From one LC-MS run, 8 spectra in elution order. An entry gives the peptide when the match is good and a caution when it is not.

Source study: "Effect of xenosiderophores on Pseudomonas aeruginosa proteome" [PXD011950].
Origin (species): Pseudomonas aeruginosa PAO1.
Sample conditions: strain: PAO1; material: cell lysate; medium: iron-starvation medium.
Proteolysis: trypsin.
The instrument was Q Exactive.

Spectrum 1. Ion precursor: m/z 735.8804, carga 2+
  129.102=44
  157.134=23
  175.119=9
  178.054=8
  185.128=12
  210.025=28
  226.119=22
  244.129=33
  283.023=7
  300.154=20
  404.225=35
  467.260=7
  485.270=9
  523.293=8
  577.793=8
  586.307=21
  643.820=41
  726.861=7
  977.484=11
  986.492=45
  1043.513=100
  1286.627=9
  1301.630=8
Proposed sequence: AIDKGPEQLDGATR, probability 90%
Organism: Pseudomonas aeruginosa
Annotation:
  129.102=44 [none]
  157.134=23 [a2]
  175.119=9 [y1]
  178.054=8 [none]
  185.128=12 [b2]
  210.025=28 [none]
  226.119=22 [none]
  244.129=33 [DK internal]
  283.023=7 [none]
  300.154=20 [b3]
  404.225=35 [y4]
  467.260=7 [b5-H2O]
  485.270=9 [b5]
  523.293=8 [none]
  577.793=8 [y11-NH3 2+]
  586.307=21 [y11 2+]
  643.820=41 [y12 2+]
  726.861=7 [none]
  977.484=11 [none]
  986.492=45 [y9]
  1043.513=100 [y10]
  1286.627=9 [y12]
  1301.630=8 [none]

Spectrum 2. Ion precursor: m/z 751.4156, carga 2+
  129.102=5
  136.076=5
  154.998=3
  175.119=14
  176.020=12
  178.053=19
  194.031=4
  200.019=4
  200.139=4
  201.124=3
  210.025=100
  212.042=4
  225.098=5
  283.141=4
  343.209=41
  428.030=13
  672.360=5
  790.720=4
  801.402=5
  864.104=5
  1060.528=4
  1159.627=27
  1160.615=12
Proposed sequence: LVLAAPGEHRDPAR, probability 60%
Annotation:
  129.102=5 [none]
  136.076=5 [none]
  154.998=3 [none]
  175.119=14 [y1]
  176.020=12 [none]
  178.053=19 [none]
  194.031=4 [none]
  200.019=4 [none]
  200.139=4 [none]
  201.124=3 [none]
  210.025=100 [none]
  212.042=4 [none]
  225.098=5 [none]
  283.141=4 [none]
  343.209=41 [y3]
  428.030=13 [none]
  672.360=5 [none]
  790.720=4 [none]
  801.402=5 [none]
  864.104=5 [none]
  1060.528=4 [none]
  1159.627=27 [b11]
  1160.615=12 [none]

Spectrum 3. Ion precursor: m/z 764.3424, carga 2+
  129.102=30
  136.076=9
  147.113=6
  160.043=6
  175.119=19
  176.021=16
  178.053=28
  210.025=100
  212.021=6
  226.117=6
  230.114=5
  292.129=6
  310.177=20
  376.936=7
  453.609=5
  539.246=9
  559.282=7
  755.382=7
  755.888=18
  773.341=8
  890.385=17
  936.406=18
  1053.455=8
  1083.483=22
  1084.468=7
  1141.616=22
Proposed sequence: DSNKFYYAGGDYK, probability 99%
Organism: Pseudomonas aeruginosa
Annotation:
  129.102=30 [y1-H2O]
  136.076=9 [imm Y]
  147.113=6 [y1]
  160.043=6 [none]
  175.119=19 [none]
  176.021=16 [none]
  178.053=28 [none]
  210.025=100 [none]
  212.021=6 [none]
  226.117=6 [none]
  230.114=5 [none]
  292.129=6 [YAG internal]
  310.177=20 [y2]
  376.936=7 [none]
  453.609=5 [none]
  539.246=9 [y5]
  559.282=7 [none]
  755.382=7 [none]
  755.888=18 [none]
  773.341=8 [y7]
  890.385=17 [none]
  936.406=18 [y8]
  1053.455=8 [none]
  1083.483=22 [y9]
  1084.468=7 [none]
  1141.616=22 [none]

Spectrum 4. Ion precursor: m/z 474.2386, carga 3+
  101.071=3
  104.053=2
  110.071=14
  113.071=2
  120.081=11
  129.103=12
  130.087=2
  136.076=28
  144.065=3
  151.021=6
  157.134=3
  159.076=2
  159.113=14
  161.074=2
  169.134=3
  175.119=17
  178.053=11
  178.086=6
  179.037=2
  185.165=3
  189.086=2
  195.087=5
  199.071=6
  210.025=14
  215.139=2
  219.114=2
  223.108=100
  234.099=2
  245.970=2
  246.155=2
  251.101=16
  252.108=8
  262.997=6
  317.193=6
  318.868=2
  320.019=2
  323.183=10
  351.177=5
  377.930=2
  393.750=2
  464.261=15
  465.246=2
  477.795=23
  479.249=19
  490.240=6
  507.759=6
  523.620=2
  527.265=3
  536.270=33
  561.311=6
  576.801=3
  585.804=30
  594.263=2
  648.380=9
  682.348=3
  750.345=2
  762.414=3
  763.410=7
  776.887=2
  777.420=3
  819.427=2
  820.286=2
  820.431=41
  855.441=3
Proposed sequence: SYVGGHGDALFAAR, probability 99%
Organism: Pseudomonas aeruginosa
Annotation:
  101.071=3 [none]
  104.053=2 [none]
  110.071=14 [imm H]
  113.071=2 [none]
  120.081=11 [imm F]
  129.103=12 [none]
  130.087=2 [none]
  136.076=28 [imm Y]
  144.065=3 [none]
  151.021=6 [none]
  157.134=3 [none]
  159.076=2 [none]
  159.113=14 [none]
  161.074=2 [none]
  169.134=3 [none]
  175.119=17 [y1]
  178.053=11 [none]
  178.086=6 [none]
  179.037=2 [none]
  185.165=3 [none]
  189.086=2 [none]
  195.087=5 [GH internal]
  199.071=6 [none]
  210.025=14 [none]
  215.139=2 [none]
  219.114=2 [FA internal]
  223.108=100 [a2]
  234.099=2 [none]
  245.970=2 [none]
  246.155=2 [y2]
  251.101=16 [b2]
  252.108=8 [GGH internal]
  262.997=6 [none]
  317.193=6 [y3]
  318.868=2 [none]
  320.019=2 [none]
  323.183=10 [none]
  351.177=5 [VGGH internal]
  377.930=2 [none]
  393.750=2 [none]
  464.261=15 [y4]
  465.246=2 [none]
  477.795=23 [none]
  479.249=19 [y9 2+]
  490.240=6 [none]
  507.759=6 [y10 2+]
  523.620=2 [none]
  527.265=3 [y11-H2O 2+]
  536.270=33 [y11 2+]
  561.311=6 [none]
  576.801=3 [y12-H2O 2+]
  585.804=30 [y12 2+]
  594.263=2 [none]
  648.380=9 [y6]
  682.348=3 [none]
  750.345=2 [none]
  762.414=3 [none]
  763.410=7 [y7]
  776.887=2 [none]
  777.420=3 [none]
  819.427=2 [none]
  820.286=2 [none]
  820.431=41 [y8]
  855.441=3 [none]

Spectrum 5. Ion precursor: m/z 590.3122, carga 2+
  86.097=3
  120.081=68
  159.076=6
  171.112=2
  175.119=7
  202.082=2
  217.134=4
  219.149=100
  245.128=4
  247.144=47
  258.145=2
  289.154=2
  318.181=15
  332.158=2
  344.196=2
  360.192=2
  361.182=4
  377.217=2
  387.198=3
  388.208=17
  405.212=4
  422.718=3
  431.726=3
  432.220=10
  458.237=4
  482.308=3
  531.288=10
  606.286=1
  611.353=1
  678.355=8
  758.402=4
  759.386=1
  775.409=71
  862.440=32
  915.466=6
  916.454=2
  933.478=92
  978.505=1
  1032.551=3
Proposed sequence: FVASPFVAGER, probability 99%
Organism: Pseudomonas aeruginosa
Annotation:
  86.097=3 [none]
  120.081=68 [imm F]
  159.076=6 [AS internal]
  171.112=2 [VA internal]
  175.119=7 [y1]
  202.082=2 [none]
  217.134=4 [PF-CO internal]
  219.149=100 [a2]
  245.128=4 [PF internal]
  247.144=47 [b2]
  258.145=2 [VAS internal]
  289.154=2 [none]
  318.181=15 [b3]
  332.158=2 [SPF internal]
  344.196=2 [PFV internal]
  360.192=2 [none]
  361.182=4 [y3]
  377.217=2 [a4]
  387.198=3 [b4-H2O]
  388.208=17 [y7 2+]
  405.212=4 [b4]
  422.718=3 [y8-H2O 2+]
  431.726=3 [y8 2+]
  432.220=10 [y4]
  458.237=4 [y9-H2O 2+]
  482.308=3 [none]
  531.288=10 [y5]
  606.286=1 [none]
  611.353=1 [none]
  678.355=8 [y6]
  758.402=4 [none]
  759.386=1 [none]
  775.409=71 [y7]
  862.440=32 [y8]
  915.466=6 [y9-H2O]
  916.454=2 [y9-NH3]
  933.478=92 [y9]
  978.505=1 [none]
  1032.551=3 [y10]

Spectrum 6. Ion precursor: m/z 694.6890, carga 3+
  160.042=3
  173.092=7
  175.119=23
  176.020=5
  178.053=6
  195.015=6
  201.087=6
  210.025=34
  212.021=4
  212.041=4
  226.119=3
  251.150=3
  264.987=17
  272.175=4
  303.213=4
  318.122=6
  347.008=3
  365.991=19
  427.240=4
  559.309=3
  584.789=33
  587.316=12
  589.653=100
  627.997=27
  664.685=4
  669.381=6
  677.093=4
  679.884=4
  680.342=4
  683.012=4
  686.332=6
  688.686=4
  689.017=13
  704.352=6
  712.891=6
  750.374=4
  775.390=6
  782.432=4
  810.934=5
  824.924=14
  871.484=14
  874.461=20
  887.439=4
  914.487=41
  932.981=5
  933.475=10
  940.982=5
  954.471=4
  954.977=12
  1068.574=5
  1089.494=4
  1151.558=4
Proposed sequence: AEDGERSPIGRPLGNVVC[+57.0215]R, probability 99%
Organism: Pseudomonas aeruginosa
Annotation:
  160.042=3 [none]
  173.092=7 [a2]
  175.119=23 [y1]
  176.020=5 [none]
  178.053=6 [none]
  195.015=6 [none]
  201.087=6 [b2]
  210.025=34 [none]
  212.021=4 [none]
  212.041=4 [none]
  226.119=3 [none]
  251.150=3 [none]
  264.987=17 [none]
  272.175=4 [none]
  303.213=4 [none]
  318.122=6 [y2-NH3]
  347.008=3 [none]
  365.991=19 [none]
  427.240=4 [none]
  559.309=3 [none]
  584.789=33 [b11 2+]
  587.316=12 [none]
  589.653=100 [y16 3+]
  627.997=27 [y17 3+]
  664.685=4 [none]
  669.381=6 [y12 2+]
  677.093=4 [none]
  679.884=4 [none]
  680.342=4 [none]
  683.012=4 [none]
  686.332=6 [none]
  688.686=4 [parent-H2O 3+]
  689.017=13 [parent-NH3 3+]
  704.352=6 [y6]
  712.891=6 [y13 2+]
  750.374=4 [none]
  775.390=6 [b15 2+]
  782.432=4 [y14-NH3 2+]
  810.934=5 [none]
  824.924=14 [b16 2+]
  871.484=14 [none]
  874.461=20 [b17 2+]
  887.439=4 [none]
  914.487=41 [y8]
  932.981=5 [y17-NH3 2+]
  933.475=10 [y17-NH3 2+ isotope]
  940.982=5 [none]
  954.471=4 [b18 2+]
  954.977=12 [none]
  1068.574=5 [none]
  1089.494=4 [none]
  1151.558=4 [none]

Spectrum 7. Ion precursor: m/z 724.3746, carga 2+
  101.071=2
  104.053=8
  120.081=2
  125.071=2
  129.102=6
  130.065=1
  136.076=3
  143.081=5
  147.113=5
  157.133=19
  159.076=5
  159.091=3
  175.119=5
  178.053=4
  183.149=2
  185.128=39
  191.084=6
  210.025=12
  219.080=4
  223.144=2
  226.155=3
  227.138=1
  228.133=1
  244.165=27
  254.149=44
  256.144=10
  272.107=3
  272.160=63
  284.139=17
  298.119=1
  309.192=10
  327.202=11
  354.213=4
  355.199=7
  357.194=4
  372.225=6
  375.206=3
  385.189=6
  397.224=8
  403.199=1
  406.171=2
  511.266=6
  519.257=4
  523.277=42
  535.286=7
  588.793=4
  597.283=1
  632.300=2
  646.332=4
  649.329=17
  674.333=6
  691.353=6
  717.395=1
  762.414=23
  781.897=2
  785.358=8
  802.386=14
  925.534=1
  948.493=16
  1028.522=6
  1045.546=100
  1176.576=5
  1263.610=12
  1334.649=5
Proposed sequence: IASMPWLNYQPK, probability 99%
Organism: Pseudomonas aeruginosa
Annotation:
  101.071=2 [imm Q]
  104.053=8 [imm M]
  120.081=2 [none]
  125.071=2 [none]
  129.102=6 [y1-H2O]
  130.065=1 [none]
  136.076=3 [imm Y]
  143.081=5 [none]
  147.113=5 [y1]
  157.133=19 [a2]
  159.076=5 [AS internal]
  159.091=3 [imm W]
  175.119=5 [none]
  178.053=4 [none]
  183.149=2 [none]
  185.128=39 [b2]
  191.084=6 [SM-CO internal]
  210.025=12 [none]
  219.080=4 [SM internal]
  223.144=2 [none]
  226.155=3 [y2-H2O]
  227.138=1 [y2-NH3]
  228.133=1 [LN internal]
  244.165=27 [y2]
  254.149=44 [b3-H2O]
  256.144=10 [PW-CO internal]
  272.107=3 [none]
  272.160=63 [b3]
  284.139=17 [PW internal]
  298.119=1 [none]
  309.192=10 [none]
  327.202=11 [none]
  354.213=4 [y3-H2O]
  355.199=7 [y3-NH3]
  357.194=4 [none]
  372.225=6 [y3]
  375.206=3 [a4]
  385.189=6 [b4-H2O]
  397.224=8 [PWL internal]
  403.199=1 [b4]
  406.171=2 [NYQ internal]
  511.266=6 [PWLN internal]
  519.257=4 [LNYQ internal]
  523.277=42 [y8 2+]
  535.286=7 [y4]
  588.793=4 [y9 2+]
  597.283=1 [none]
  632.300=2 [y5-NH3]
  646.332=4 [none]
  649.329=17 [y5]
  674.333=6 [PWLNY internal]
  691.353=6 [none]
  717.395=1 [none]
  762.414=23 [y6]
  781.897=2 [none]
  785.358=8 [none]
  802.386=14 [PWLNYQ internal]
  925.534=1 [none]
  948.493=16 [y7]
  1028.522=6 [y8-NH3]
  1045.546=100 [y8]
  1176.576=5 [y9]
  1263.610=12 [y10]
  1334.649=5 [y11]

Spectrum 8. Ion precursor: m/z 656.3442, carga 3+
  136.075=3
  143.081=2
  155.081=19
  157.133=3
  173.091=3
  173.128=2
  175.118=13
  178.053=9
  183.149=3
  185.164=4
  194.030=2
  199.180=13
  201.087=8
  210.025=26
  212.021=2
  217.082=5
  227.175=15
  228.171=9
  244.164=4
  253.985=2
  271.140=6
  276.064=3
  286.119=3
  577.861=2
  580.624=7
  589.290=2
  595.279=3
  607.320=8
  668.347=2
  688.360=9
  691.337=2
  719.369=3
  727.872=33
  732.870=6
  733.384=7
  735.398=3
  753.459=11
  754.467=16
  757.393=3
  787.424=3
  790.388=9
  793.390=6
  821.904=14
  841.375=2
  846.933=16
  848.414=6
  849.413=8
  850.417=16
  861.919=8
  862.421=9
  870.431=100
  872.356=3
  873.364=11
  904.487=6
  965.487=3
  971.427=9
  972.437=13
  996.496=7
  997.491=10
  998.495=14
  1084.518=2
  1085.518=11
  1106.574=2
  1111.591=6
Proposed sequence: VKPGMPAYFTTLSGEGRR, probability 90%
Organism: Pseudomonas aeruginosa
Annotation:
  136.075=3 [imm Y]
  143.081=2 [none]
  155.081=19 [none]
  157.133=3 [none]
  173.091=3 [none]
  173.128=2 [none]
  175.118=13 [y1]
  178.053=9 [none]
  183.149=3 [none]
  185.164=4 [none]
  194.030=2 [none]
  199.180=13 [none]
  201.087=8 [none]
  210.025=26 [none]
  212.021=2 [none]
  217.082=5 [none]
  227.175=15 [none]
  228.171=9 [b2]
  244.164=4 [none]
  253.985=2 [none]
  271.140=6 [none]
  276.064=3 [none]
  286.119=3 [PGM internal]
  577.861=2 [none]
  580.624=7 [y16 3+]
  589.290=2 [none]
  595.279=3 [none]
  607.320=8 [none]
  668.347=2 [none]
  688.360=9 [b13-H2O 2+]
  691.337=2 [none]
  719.369=3 [y13-NH3 2+]
  727.872=33 [y13 2+]
  732.870=6 [none]
  733.384=7 [none]
  735.398=3 [none]
  753.459=11 [none]
  754.467=16 [none]
  757.393=3 [y7-NH3]
  787.424=3 [none]
  790.388=9 [b15 2+]
  793.390=6 [y14 2+]
  821.904=14 [y15 2+]
  841.375=2 [none]
  846.933=16 [none]
  848.414=6 [none]
  849.413=8 [none]
  850.417=16 [none]
  861.919=8 [y16-NH3 2+]
  862.421=9 [y16-NH3 2+ isotope]
  870.431=100 [y16 2+]
  872.356=3 [none]
  873.364=11 [none]
  904.487=6 [none]
  965.487=3 [none]
  971.427=9 [none]
  972.437=13 [none]
  996.496=7 [none]
  997.491=10 [none]
  998.495=14 [none]
  1084.518=2 [none]
  1085.518=11 [none]
  1106.574=2 [none]
  1111.591=6 [none]